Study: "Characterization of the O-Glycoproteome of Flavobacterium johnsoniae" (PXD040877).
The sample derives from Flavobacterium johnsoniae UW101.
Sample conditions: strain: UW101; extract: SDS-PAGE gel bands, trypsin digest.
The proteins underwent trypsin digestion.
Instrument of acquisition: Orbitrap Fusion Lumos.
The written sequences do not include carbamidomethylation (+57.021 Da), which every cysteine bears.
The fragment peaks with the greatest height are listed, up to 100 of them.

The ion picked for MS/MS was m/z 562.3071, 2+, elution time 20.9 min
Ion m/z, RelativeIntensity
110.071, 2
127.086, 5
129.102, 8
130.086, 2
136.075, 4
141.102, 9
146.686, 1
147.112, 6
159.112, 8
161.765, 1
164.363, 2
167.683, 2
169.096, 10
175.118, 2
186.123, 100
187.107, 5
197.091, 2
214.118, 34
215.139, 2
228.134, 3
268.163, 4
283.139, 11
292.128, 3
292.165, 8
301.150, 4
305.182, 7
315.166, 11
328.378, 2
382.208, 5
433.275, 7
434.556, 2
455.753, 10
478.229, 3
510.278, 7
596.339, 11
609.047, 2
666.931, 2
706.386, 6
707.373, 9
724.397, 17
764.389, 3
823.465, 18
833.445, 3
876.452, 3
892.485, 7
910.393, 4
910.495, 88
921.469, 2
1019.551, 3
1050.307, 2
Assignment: NVSVQYKGTK (prob. 0.99)
Modifications: none; Calculated mass: 1122.6033 Da; Matched intensity: 87%; Bond coverage: 8 of 9; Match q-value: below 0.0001; Source protein: Large ribosomal subunit assembly factor BipA (bipA, A5FA32); Protein positions: 59-68; Precursor neutral mass: 1122.600 Da; Residues the ladder does not order: N1-V2
Assigned peaks:
* 147.11 = y1
* 305.18 = y3
* 433.28 = y4
* 596.34 = y5
* 724.40 = y6
* 823.47 = y7
* 910.50 = y8
* 455.75 = y8^2+
* 214.12 = b2
* 301.15 = b3
* 876.45 = b8
* 129.10 = y1-18
* 130.09 = y1-17
* 706.39 = y6-18
* 707.37 = y6-17
* 892.49 = y8-18
* 197.09 = b2-17
* 283.14 = b3-18
* 382.21 = b4-18
* 186.12 = a2
* 159.11 = int(VS-28)
* 169.10 = int(VS-18)
* 187.11 = int(VS)
* 228.13 = int(VQ)
* 292.13 = int(QY)
* 292.17 = int(YK)
* 315.17 = int(SVQ)
* 478.23 = int(SVQY)
* 136.08 = immonium Y